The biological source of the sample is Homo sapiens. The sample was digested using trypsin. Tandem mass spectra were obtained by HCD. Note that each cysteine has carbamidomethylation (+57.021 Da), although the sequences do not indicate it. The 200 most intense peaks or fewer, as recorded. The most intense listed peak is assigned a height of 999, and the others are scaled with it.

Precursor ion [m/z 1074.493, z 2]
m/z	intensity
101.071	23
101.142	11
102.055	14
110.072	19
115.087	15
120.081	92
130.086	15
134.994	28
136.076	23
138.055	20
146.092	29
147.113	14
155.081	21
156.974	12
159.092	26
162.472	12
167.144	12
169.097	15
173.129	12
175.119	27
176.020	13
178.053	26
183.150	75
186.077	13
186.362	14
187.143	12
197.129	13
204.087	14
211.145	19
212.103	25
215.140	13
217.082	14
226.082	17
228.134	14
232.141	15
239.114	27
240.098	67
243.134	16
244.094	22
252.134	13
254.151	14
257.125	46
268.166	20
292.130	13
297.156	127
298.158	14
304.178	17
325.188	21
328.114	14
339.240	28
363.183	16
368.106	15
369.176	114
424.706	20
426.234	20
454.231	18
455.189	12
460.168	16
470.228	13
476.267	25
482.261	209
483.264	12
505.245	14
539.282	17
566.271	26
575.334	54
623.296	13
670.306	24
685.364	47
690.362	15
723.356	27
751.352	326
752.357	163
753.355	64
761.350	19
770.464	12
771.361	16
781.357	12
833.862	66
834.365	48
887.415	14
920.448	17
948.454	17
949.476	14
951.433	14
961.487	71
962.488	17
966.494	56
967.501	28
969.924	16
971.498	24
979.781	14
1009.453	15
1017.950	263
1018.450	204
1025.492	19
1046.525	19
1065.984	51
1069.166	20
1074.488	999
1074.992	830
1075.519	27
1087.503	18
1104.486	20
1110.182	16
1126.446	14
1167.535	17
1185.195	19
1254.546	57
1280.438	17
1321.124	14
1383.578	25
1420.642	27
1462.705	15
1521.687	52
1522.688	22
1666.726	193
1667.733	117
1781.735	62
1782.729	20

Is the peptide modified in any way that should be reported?
Negative.

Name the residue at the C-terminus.
The residue is arginine (R).

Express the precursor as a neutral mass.
It is 2146.971 Da, since (m/z − 1.00728) × 2 gives that value.

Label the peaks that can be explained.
[(175.119, "y1+ +R"), (232.141, "y2+ +G"), (363.183, "y3+ +M"), (476.267, "y4+ +L"), (575.334, "y5+ +V"), (690.362, "y6+ +D"), (951.433, "y8+ +CT"), (1254.546, "y11+ +SSE"), (1383.578, "y12+ +E"), (1666.726, "y14+ +PW"), (833.862, "y14++"), (1781.735, "y15+ +D"), (1017.950, "y18++ +PGV"), (211.145, "b2+ +IP"), (268.166, "b3+ +G"), (482.261, "b5+ +VD"), (183.150, "a2+"), (1065.984, "parent-NH3++"), (1074.488, "parent++"), (254.151, "int(PGV)"), (369.176, "int(PGVD)"), (102.055, "imm. E"), (159.092, "imm. W"), (483.264, "b5+ 13C"), (834.365, "y14++ 13C"), (1018.450, "y18++ 13C"), (1074.992, "parent++ 13C"), (1667.733, "y14+ 13C"), (1782.729, "y15+ 13C")]

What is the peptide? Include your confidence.
#1 IPGVDPWESSECTDVLMGR	0.99

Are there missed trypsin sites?
Missed cleavages: none.

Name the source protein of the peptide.
Zinc finger protein 441 (ZNF441, Q8N8Z8), residues 97 to 115.

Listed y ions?
y1, y2, y3, y4, y5, y6, y8, y11, y12, y14, y15 and y18.